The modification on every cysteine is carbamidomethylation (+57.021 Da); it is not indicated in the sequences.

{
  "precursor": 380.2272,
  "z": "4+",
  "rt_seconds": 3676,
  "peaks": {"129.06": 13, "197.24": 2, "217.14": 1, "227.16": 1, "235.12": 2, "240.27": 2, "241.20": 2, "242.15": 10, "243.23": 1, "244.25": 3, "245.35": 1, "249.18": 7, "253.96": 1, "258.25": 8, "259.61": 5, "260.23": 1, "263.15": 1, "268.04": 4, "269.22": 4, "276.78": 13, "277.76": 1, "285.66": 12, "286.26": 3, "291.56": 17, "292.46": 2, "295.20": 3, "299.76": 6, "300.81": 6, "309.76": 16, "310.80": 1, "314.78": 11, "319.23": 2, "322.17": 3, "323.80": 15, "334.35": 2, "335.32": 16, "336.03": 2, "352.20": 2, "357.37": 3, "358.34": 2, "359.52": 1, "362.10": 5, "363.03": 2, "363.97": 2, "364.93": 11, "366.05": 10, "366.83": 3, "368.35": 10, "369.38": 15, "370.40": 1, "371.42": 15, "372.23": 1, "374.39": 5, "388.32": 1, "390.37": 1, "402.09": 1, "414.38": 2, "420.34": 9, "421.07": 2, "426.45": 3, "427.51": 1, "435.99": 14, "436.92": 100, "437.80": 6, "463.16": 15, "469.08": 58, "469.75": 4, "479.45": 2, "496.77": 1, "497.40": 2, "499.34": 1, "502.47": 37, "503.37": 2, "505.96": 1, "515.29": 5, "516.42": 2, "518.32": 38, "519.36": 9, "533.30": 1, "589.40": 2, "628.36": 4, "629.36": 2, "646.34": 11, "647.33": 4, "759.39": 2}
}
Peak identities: b2 (242.15) | y2 (322.17) | b6^2 or y5^2 (323.80) | y8^3 (335.32) | b3 (357.37) | b7-H2O^2 or y6-H2O^2 (371.42) | b4 (414.38) | y7^2 or b8^2 (436.92) | y12^3 (469.08) | y8^2 (502.47) | b5 (515.29) | b5 isotope (516.42) | y4 (518.32) | y4 isotope (519.36) | y5 or b6 (646.34)
Peptide call: IKDGTMILKPVFR
ID confidence: 0.99
Other candidates: none
Molecular formula: C70H120N18O17S
Calculated mass: 1516.8800 Da
Error: -0.2 ppm
Bonds covered: 7 of 12
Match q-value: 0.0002
Organism: Staphylococcus aureus
Neutral mass: 1516.880 Da

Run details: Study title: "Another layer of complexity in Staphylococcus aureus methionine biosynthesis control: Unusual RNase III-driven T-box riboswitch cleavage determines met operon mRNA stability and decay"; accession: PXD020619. The sample was prepared from Staphylococcus aureus subsp. aureus str. Newman. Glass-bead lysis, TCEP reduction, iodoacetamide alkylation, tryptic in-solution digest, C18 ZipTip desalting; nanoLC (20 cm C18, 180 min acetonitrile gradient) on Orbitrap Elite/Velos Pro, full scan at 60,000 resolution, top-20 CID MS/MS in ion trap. Proteins were subjected to digestion with trypsin. Precursors were fragmented using CID. Fragment tolerance: 0.5 m/z.